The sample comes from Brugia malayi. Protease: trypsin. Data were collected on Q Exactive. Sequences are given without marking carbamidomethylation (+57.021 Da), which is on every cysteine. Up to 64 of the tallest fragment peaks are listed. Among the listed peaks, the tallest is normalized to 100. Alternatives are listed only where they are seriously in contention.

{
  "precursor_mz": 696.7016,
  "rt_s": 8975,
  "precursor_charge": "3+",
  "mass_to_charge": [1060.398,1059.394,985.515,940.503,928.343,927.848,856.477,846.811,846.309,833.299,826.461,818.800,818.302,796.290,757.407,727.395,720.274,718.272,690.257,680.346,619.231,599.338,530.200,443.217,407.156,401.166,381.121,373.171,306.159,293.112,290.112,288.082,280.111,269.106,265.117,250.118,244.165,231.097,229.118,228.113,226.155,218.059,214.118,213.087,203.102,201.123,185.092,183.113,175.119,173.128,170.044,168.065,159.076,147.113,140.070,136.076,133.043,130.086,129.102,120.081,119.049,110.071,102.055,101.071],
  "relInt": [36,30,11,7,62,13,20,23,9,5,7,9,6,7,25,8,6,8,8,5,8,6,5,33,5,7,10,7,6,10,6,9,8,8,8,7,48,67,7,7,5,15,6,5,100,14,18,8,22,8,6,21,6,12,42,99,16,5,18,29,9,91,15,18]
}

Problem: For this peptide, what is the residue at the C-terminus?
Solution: Lysine (K).

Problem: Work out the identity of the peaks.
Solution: 136.08 [Y immonium], 244.17 [y2], 757.41 [y7], 856.48 [y8], 129.10 [y1-H2O], 102.06 [E immonium], 201.12 [b2], 147.11 [y1], 985.52 [y9], 288.08 [internal-GDD], 183.11 [b2-H2O], 727.40 [b8], 173.13 [a2], 940.50 [b10], 401.17 [internal-EVGD], 826.46 [b9], 599.34 [b6], 407.16 [internal-NYE], 130.09 [y1-NH3], 226.16 [y2-H2O]

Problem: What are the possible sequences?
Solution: VTLN[Deamidated]GIGAVNYEVGDDLIPK
Assignment confidence: 0.95
Close rivals: none

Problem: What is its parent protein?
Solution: Bm7564 (Bm7564, A0A0H5SEY1), residues 89 to 108 (other genes whose proteins hold it: 1).

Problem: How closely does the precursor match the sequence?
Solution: Calculated m/z 696.7002 implies an error of +2.1 ppm.